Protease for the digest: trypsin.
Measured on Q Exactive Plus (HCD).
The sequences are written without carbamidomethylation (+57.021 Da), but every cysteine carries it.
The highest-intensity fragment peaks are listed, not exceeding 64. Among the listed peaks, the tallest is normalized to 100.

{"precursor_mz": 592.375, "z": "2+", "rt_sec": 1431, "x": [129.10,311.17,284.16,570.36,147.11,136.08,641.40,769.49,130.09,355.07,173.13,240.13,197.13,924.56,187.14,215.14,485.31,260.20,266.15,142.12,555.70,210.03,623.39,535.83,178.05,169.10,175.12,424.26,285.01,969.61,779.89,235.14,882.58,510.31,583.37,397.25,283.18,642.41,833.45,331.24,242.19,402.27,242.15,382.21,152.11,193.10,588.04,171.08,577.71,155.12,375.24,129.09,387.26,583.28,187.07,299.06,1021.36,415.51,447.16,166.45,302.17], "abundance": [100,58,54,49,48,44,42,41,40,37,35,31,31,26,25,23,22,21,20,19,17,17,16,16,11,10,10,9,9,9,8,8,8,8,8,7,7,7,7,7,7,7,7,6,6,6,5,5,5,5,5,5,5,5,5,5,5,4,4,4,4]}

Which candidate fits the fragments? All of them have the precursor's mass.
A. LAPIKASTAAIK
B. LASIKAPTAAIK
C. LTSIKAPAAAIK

The answer is LTSIKAPAAAIK, option C.

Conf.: very high, 99%
Peak identities: 129.10 y1-H2O, 130.09 y1-NH3, 147.11 y1, 169.10 int. AP, 187.14 a2, 197.13 b2-H2O, 215.14 b2, 240.13 int. APA, 242.19 y2-H2O, 260.20 y2, 284.16 b3-H2O, 302.17 b3, 311.17 int. APAA, 331.24 y3, 397.25 b4-H2O, 402.27 y4, 424.26 int. PAAAI, 485.31 y10++, 535.83 y11++, 570.36 y6, 583.37 prec-H2O++, 641.40 y7, 769.49 y8, 882.58 y9, 924.56 b10, 969.61 y10